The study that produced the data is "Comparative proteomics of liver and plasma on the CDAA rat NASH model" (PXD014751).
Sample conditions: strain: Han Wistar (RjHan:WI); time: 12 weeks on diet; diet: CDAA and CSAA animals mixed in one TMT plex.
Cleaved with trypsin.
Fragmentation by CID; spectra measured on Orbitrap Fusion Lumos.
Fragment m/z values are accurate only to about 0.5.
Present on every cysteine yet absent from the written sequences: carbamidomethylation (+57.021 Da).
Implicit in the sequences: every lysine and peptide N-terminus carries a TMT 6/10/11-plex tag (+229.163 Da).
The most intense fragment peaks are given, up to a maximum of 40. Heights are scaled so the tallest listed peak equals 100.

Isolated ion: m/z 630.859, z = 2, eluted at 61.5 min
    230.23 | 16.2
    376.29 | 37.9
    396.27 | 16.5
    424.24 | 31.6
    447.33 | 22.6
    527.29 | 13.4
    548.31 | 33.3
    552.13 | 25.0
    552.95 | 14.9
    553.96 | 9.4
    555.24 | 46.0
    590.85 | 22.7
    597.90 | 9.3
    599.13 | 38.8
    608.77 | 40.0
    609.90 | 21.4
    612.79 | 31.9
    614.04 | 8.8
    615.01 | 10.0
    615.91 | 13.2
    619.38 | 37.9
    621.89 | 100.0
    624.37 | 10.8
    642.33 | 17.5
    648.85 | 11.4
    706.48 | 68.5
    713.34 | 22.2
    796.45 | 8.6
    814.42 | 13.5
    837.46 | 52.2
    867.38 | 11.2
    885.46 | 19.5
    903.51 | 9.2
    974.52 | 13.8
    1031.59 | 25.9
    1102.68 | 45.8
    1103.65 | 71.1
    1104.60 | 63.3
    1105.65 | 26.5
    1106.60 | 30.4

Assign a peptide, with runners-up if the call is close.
{"GHMSATAK": "99%"}

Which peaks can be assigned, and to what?
mz,ion
376.29,y1 +K
447.33,y2 +A
548.31,y3 +T
619.38,y4 +A
706.48,y5 +S
837.46,y6 +M
974.52,y7 +H
424.24,b2 +GH
555.24,b3 +M
642.33,b4 +S
713.34,b5 +A
814.42,b6 +T
885.46,b7 +A
624.37,b4-18
796.45,b6-18
867.38,b7-18
396.27,a2
527.29,a3
621.89,precursor-18^2+

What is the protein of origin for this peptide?
Retinol-binding protein 4 (Rbp4, P04916), residues 69 to 76.

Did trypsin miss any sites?
There are none.

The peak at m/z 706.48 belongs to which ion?
The ion y5 accounts for m/z 706.48: the last 5 residues (SATAK), charge 1+.

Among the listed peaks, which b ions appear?
b2, b3, b4, b5, b6 and b7.